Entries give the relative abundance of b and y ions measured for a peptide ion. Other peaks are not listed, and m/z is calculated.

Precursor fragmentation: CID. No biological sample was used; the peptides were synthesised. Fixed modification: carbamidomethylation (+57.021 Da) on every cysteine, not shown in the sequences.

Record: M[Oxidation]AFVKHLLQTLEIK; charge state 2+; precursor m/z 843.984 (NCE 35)
(1540.856,2) (b(13))
(1468.889,2) (y(12))
(1427.771,13) (b(12))
(1321.820,11) (y(11))
(1298.729,18) (b(11))
(1222.752,34) (y(10))
(1185.645,15) (b(10))
(1094.657,100) (y(9))
(1084.597,10) (b(9))
(957.598,31) (y(8))
(956.539,16) (b(8))
(770.931,28) (b(13)++)
(734.948,12) (y(12)++)
(731.430,16) (y(6))
(730.370,8) (b(6))
(714.389,52) (b(12)++)
(661.414,26) (y(11)++)
(649.868,9) (b(11)++)
(611.880,8) (y(10)++)
(603.371,17) (y(5))
(593.312,9) (b(5))
(547.832,5) (y(9)++)
(542.802,3) (b(9)++)
(502.324,11) (y(4))
(479.303,2) (y(8)++)
(465.217,13) (b(4))
(422.761,2) (y(7)++)
(389.239,7) (y(3))
(366.148,23) (b(3))
(260.197,6) (y(2))

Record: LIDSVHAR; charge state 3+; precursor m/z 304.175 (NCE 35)
(399.217,37) (y(7)++)
(383.215,3) (y(3))
(342.675,100) (y(6)++)
(333.184,3) (b(6)++)
(285.161,4) (y(5)++)
(246.156,1) (y(2))
(241.645,1) (y(4)++)
(227.175,13) (b(2))
(192.111,1) (y(3)++)
(175.119,7) (y(1))

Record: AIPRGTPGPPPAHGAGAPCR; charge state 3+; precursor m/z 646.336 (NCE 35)
(1112.621,32) (b(12))
(1090.521,20) (y(11))
(993.468,35) (y(10))
(944.531,4) (b(10))
(896.416,11) (y(9))
(881.944,10) (b(19)++)
(876.939,38) (y(18)++)
(847.478,24) (b(9))
(828.413,13) (y(17)++)
(825.378,29) (y(8))
(801.929,1) (b(18)++)
(753.402,21) (b(17)++)
(750.426,60) (b(8))
(721.852,2) (y(15)++)
(717.884,8) (b(16)++)
(693.404,3) (b(7))
(689.373,50) (b(15)++)
(688.320,100) (y(7))
(671.328,23) (y(14)++)
(653.854,5) (b(14)++)
(631.298,40) (y(6))
(625.344,65) (b(13)++)
(622.801,6) (y(13)++)
(596.352,15) (b(6))
(594.291,45) (y(12)++)
(560.261,33) (y(5))
(556.814,10) (b(12)++)
(545.764,28) (y(11)++)
(521.296,3) (b(11)++)
(503.239,6) (y(4))
(497.238,4) (y(10)++)
(495.304,2) (b(5))
(472.769,18) (b(10)++)
(438.282,4) (b(4))
(432.202,13) (y(3))
(424.243,9) (b(9)++)
(413.193,38) (y(8)++)
(375.716,3) (b(8)++)
(344.663,1) (y(7)++)
(248.156,2) (b(5)++)